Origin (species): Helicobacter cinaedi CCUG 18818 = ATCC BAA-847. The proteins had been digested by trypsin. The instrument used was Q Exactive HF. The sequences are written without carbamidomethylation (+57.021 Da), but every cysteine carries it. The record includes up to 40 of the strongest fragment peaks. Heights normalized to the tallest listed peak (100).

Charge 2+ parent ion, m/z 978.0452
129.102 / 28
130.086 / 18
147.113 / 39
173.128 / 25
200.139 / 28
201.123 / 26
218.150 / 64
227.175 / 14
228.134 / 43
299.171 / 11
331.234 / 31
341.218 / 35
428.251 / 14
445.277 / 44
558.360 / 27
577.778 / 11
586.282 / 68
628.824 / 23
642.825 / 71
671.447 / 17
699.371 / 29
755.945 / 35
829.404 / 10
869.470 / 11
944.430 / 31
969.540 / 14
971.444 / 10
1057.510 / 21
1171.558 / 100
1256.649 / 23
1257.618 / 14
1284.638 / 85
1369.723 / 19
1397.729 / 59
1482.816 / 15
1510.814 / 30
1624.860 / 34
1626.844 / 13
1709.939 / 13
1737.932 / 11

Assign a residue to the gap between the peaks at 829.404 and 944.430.
Subtraction gives 115.026, which matches the residue mass of aspartate (D) (115.027).

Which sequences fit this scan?
SIEDIRDDINILLNIAK [0.99]

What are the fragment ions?
y1-H2O	129.102
y1-NH3	130.086
y1	147.113
a2	173.128
y2-H2O	200.139
b2	201.123
y2	218.150
int IL	227.175
int IN	228.134
int NIA	299.171
y3	331.234
int INI	341.218
y4-NH3	428.251
y4	445.277
y5	558.360
b10(2+)	586.282
b11(2+)	642.825
y6	671.447
b12(2+)	699.371
y13(2+)	755.945
b7	829.404
b15(2+)	869.470
b8	944.430
prec-NH3(2+)	969.540
b9	1057.510
b10	1171.558
a11	1256.649
b11	1284.638
a12	1369.723
b12	1397.729
a13	1482.816
b13	1510.814
b14	1624.860
a15	1709.939
b15	1737.932

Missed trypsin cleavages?
Cleavage was missed after R6, for a total of 1.